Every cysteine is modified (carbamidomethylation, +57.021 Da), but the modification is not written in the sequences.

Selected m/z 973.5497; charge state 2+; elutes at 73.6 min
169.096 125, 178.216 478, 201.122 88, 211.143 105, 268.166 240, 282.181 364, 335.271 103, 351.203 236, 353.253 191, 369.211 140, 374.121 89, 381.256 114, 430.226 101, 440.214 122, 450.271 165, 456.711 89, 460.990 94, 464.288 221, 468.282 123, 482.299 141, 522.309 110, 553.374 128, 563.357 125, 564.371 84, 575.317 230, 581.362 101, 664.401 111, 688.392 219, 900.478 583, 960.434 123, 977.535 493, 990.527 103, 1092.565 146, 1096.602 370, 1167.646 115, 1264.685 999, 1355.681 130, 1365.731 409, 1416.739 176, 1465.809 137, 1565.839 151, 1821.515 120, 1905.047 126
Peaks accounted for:
- internal PA, 169.096
- internal VT, 201.122
- b2, 211.143
- internal PAV, 268.166
- b3, 282.181
- a4, 353.253
- internal PAVT, 369.211
- b4, 381.256
- b5-H2O, 464.288
- internal PAVTV, 468.282
- b5, 482.299
- a6, 553.374
- b6-H2O, 563.357
- y5, 575.317
- b6, 581.362
- b7-H2O, 664.401
- y6, 688.392
- y8, 900.478
- y10, 1096.602
- y11, 1167.646
- y12, 1264.685
- y13, 1365.731
- y15, 1565.839
Assignment: LPAVTVTPAPVPDIKGDQK (confident, 99%)
Mods: none; Intensity explained: 63%; Cleavages seen: 11 of 18; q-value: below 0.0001; Measured neutral mass: 1945.085 Da; Residues the ladder does not order: L1-P2, P10-V11, P12-D13, K15-K19

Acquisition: The sample analysed here came from Homo sapiens. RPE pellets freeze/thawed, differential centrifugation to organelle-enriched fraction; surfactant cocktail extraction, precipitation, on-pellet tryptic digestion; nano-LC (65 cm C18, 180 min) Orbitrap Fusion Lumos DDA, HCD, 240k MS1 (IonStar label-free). The sample: material: retinal pigment epithelium, organelle-enriched fraction; clinical group: early AMD (Minnesota Grading System stage 2). Cleaved with trypsin. Instrument | Orbitrap Fusion Lumos.